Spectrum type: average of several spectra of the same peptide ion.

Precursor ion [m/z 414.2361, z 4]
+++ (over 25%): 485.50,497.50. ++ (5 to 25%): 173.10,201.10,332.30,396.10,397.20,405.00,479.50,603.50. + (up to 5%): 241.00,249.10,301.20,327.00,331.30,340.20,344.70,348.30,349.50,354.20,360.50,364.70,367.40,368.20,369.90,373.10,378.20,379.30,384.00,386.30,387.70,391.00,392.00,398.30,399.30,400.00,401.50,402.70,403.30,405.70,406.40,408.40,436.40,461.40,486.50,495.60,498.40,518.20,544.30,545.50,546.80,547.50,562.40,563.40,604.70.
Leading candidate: SLFTIVPSRPHFPR
Conf.: 99%
Modifications: none
Cleavages seen: 4 of 13
Species: Schizosaccharomyces pombe
Stretches of unproven order: S1-L2, F3-T4, P7-R14
Peak labels:
y8(2+)	497.50
y9(2+)	546.80
y10(2+)	603.50
y12(3+)	485.50
b2	201.10
b5	562.40
y12-H2O(3+)	479.50
b5-H2O	544.30
a2	173.10
b5 iso1	563.40

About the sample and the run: Species of origin: Schizosaccharomyces pombe. For these spectra the fragmentation method was CID. The fragment scans are low resolution (about ±0.5 m/z).